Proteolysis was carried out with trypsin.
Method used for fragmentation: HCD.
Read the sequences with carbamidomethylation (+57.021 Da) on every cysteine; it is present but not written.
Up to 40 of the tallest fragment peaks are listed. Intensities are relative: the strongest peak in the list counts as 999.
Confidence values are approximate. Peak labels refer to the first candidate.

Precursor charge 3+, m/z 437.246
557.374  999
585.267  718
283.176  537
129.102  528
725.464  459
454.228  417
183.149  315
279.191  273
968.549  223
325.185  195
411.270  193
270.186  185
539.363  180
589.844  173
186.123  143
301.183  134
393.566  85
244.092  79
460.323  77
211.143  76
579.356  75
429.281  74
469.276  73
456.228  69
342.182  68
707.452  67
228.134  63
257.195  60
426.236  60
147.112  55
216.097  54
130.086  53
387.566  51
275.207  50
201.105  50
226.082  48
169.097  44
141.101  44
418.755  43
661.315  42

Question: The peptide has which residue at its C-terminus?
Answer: Lysine, written K.

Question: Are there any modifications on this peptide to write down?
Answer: No reportable modification.

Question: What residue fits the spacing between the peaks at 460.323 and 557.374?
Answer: Gap 97.051: proline (P), residue mass 97.053.

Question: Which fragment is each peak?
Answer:
129.102	y1-H2O
130.086	y1-NH3
141.101	int. PA-CO
147.112	y1
169.097	int. PA
183.149	int. PI-CO
186.123	int. GK
201.105	a2
211.143	int. PI
216.097	int. NE-CO
226.082	int. NE-H2O
228.134	int. IN
244.092	int. NE
257.195	y2-H2O
275.207	y2
279.191	y5^2
283.176	int. PGK
325.185	int. PIN
342.182	b3
393.566	y11^3
411.270	int. PGKK
418.755	y8-H2O^2
454.228	int. PINE
456.228	b4
460.323	y4
557.374	y5
579.356	int. PAPGKK
585.267	b5
589.844	y11^2
725.464	y7
968.549	y9

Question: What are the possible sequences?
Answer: MPINEPAPGKKK (99%)